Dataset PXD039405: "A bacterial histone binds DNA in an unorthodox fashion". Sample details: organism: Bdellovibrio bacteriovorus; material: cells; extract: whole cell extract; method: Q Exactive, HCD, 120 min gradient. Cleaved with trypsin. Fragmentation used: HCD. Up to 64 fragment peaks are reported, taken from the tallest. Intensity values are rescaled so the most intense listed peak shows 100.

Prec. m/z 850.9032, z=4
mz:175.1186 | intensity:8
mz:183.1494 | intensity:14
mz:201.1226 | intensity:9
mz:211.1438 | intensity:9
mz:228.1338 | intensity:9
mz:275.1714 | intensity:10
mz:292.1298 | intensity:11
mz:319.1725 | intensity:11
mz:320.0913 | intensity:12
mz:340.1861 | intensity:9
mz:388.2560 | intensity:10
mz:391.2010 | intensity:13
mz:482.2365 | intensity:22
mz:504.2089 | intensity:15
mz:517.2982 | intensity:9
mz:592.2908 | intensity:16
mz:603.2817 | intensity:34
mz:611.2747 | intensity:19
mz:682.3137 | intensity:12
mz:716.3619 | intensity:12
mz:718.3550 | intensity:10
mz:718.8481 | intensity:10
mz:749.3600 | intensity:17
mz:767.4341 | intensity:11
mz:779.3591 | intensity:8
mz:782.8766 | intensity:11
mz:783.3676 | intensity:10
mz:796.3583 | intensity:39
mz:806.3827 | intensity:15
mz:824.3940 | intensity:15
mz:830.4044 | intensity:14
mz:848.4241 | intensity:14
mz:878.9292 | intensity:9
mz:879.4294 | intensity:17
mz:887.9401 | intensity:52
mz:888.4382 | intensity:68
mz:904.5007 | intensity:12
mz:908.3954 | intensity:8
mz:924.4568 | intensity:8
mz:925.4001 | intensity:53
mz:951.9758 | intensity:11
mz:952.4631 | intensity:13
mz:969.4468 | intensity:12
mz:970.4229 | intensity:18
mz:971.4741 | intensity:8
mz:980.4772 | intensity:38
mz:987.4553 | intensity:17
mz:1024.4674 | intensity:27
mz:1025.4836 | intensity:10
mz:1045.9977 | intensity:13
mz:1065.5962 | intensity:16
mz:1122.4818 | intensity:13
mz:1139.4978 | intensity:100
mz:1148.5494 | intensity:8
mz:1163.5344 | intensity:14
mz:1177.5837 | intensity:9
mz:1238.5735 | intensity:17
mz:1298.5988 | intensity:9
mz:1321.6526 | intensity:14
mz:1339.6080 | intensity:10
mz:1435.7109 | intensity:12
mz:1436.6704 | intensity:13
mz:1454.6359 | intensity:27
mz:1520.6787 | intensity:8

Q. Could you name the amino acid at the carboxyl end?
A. K, that is, lysine.

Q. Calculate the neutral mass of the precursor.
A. 3399.584 Da, which is the difference m/z − 1.00728 multiplied by 4.

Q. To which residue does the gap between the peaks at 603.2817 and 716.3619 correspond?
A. gap=113.0802; residue=leucine or isoleucine (L/I); residue mass=113.0841

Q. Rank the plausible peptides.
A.
1. M[Oxidation]GDIAVINFEGFMGGAPLENGSGTDHHLELGAK (confidence 0.99)

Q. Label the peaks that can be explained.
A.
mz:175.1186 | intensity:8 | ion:unassigned
mz:183.1494 | intensity:14 | ion:unassigned
mz:201.1226 | intensity:9 | ion:y2-NH3
mz:211.1438 | intensity:9 | ion:unassigned
mz:228.1338 | intensity:9 | ion:unassigned
mz:275.1714 | intensity:10 | ion:y3
mz:292.1298 | intensity:11 | ion:unassigned
mz:319.1725 | intensity:11 | ion:unassigned
mz:320.0913 | intensity:12 | ion:b3
mz:340.1861 | intensity:9 | ion:int PLE
mz:388.2560 | intensity:10 | ion:y4
mz:391.2010 | intensity:13 | ion:unassigned
mz:482.2365 | intensity:22 | ion:unassigned
mz:504.2089 | intensity:15 | ion:b5
mz:517.2982 | intensity:9 | ion:y5
mz:592.2908 | intensity:16 | ion:y17+++
mz:603.2817 | intensity:34 | ion:b6
mz:611.2747 | intensity:19 | ion:unassigned
mz:682.3137 | intensity:12 | ion:unassigned
mz:716.3619 | intensity:12 | ion:b7
mz:718.3550 | intensity:10 | ion:y14++
mz:718.8481 | intensity:10 | ion:unassigned
mz:749.3600 | intensity:17 | ion:unassigned
mz:767.4341 | intensity:11 | ion:y7
mz:779.3591 | intensity:8 | ion:unassigned
mz:782.8766 | intensity:11 | ion:y15++
mz:783.3676 | intensity:10 | ion:unassigned
mz:796.3583 | intensity:39 | ion:unassigned
mz:806.3827 | intensity:15 | ion:unassigned
mz:824.3940 | intensity:15 | ion:unassigned
mz:830.4044 | intensity:14 | ion:b8
mz:848.4241 | intensity:14 | ion:unassigned
mz:878.9292 | intensity:9 | ion:y17-H2O++
mz:879.4294 | intensity:17 | ion:y17-NH3++
mz:887.9401 | intensity:52 | ion:y17++
mz:888.4382 | intensity:68 | ion:y17++ 13C
mz:904.5007 | intensity:12 | ion:y8
mz:908.3954 | intensity:8 | ion:unassigned
mz:924.4568 | intensity:8 | ion:unassigned
mz:925.4001 | intensity:53 | ion:unassigned
mz:951.9758 | intensity:11 | ion:y19++
mz:952.4631 | intensity:13 | ion:unassigned
mz:969.4468 | intensity:12 | ion:unassigned
mz:970.4229 | intensity:18 | ion:unassigned
mz:971.4741 | intensity:8 | ion:y20-H2O++
mz:980.4772 | intensity:38 | ion:y20++
mz:987.4553 | intensity:17 | ion:unassigned
mz:1024.4674 | intensity:27 | ion:unassigned
mz:1025.4836 | intensity:10 | ion:unassigned
mz:1045.9977 | intensity:13 | ion:y21++
mz:1065.5962 | intensity:16 | ion:unassigned
mz:1122.4818 | intensity:13 | ion:unassigned
mz:1139.4978 | intensity:100 | ion:unassigned
mz:1148.5494 | intensity:8 | ion:unassigned
mz:1163.5344 | intensity:14 | ion:b11
mz:1177.5837 | intensity:9 | ion:y11
mz:1238.5735 | intensity:17 | ion:unassigned
mz:1298.5988 | intensity:9 | ion:unassigned
mz:1321.6526 | intensity:14 | ion:y13
mz:1339.6080 | intensity:10 | ion:unassigned
mz:1435.7109 | intensity:12 | ion:y14
mz:1436.6704 | intensity:13 | ion:unassigned
mz:1454.6359 | intensity:27 | ion:unassigned
mz:1520.6787 | intensity:8 | ion:unassigned

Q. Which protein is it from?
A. Trigger factor (tig, Q6MH01, Bdellovibrio bacteriovorus), residues 162 to 194.